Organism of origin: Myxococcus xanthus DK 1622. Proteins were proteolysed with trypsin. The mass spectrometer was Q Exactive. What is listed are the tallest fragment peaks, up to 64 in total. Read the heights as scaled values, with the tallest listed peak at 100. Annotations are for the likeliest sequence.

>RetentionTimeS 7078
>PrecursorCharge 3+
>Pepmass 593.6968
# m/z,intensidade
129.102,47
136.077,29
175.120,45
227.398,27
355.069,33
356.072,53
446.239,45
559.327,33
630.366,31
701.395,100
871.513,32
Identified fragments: 175.120 [y1] | 446.239 [y4] | 559.327 [y5] | 630.366 [y6] | 701.395 [y7] | 871.513 [y9]
Best hit: LTLVTLGPLGIAALEAAR
Estimated probability: 90%
Chemical formula: C81H143N21O23 | Theoretical neutral mass: 1778.0666 Da | Cleavages seen: 6 of 17 | Protein's organism: Myxococcus xanthus | Measured neutral mass: 1778.069 Da